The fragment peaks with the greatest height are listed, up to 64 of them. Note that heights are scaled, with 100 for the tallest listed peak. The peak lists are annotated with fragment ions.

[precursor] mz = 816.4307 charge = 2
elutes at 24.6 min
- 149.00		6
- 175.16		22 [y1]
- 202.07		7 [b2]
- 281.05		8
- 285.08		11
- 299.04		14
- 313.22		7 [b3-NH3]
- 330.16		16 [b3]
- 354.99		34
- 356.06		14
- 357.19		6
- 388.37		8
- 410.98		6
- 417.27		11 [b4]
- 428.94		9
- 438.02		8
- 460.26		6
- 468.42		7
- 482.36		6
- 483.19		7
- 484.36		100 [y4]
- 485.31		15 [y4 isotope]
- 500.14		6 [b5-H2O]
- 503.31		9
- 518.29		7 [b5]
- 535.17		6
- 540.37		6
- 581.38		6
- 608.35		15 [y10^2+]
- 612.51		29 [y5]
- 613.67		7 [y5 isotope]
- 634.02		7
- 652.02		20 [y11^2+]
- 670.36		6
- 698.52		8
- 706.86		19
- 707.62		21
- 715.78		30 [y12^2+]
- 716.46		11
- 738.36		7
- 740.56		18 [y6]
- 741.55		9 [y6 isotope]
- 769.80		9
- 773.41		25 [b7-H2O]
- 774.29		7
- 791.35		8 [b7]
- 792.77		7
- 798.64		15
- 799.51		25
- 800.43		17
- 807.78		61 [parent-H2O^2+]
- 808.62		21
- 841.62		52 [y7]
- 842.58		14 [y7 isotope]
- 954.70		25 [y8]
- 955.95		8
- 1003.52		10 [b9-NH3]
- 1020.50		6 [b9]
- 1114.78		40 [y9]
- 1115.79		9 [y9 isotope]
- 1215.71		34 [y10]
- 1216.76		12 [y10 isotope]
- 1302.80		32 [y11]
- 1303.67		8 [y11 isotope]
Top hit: SNQSTC[+57.0215]ITQKPLVR [very high]
Elemental formula: C67H118N22O23S; Calculated monoisotopic mass: 1630.8461 Da; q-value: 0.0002; Protein match: DNA-directed RNA polymerase subunit beta (rpoB, A9W8N8); Position in protein: 766-779; Neutral mass: 1630.847 Da; Stretches of unproven order: S1-N2, P11-V13

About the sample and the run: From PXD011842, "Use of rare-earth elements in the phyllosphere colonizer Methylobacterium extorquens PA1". The biological source of the sample is Methylorubrum extorquens PA1. Conditions of this sample: strain: PA1; material: bacterial cells. Enzyme: trypsin. Instrument: Orbitrap Fusion, HCD. Fragment m/z values are accurate only to about 0.5.